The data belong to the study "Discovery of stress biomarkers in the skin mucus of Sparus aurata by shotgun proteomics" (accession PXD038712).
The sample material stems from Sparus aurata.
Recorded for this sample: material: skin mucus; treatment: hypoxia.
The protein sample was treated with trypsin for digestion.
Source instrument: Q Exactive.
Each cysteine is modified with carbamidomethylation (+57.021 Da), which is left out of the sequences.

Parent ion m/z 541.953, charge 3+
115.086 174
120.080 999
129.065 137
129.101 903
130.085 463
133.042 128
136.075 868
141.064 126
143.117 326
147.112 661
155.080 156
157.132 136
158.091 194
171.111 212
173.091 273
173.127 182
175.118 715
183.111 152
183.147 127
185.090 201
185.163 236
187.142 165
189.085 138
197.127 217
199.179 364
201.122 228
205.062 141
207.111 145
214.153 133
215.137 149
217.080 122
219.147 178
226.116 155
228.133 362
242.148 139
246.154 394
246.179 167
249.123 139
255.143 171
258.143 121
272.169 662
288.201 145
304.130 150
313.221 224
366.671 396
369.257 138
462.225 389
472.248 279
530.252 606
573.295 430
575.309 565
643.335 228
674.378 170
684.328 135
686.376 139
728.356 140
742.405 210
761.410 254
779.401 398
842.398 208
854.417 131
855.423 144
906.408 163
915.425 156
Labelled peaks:
m/z 158.091: y1-NH3+
m/z 175.118: y1+
m/z 214.153: a2+
m/z 242.148: b2+
m/z 246.154: y2+
m/z 366.671: b6-H2O++
m/z 462.225: y4+
m/z 573.295: b10-NH3++
m/z 575.309: y5+
m/z 674.378: y6+
m/z 761.410: y7+
Best candidate: QLQQHDLSVLSEAR (confident)
Calculated monoisotopic mass: 1622.8376 Da
Share of listed intensity explained: 22%
Backbone bonds with an ion: 7 of 13
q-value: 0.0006
Protein: Apolipoprotein L3-like (LOC115579378, A0A671W5V7)
Residues: 283-296
Order not shown by the fragments: Q1-L2, Q3-L7, S11-E12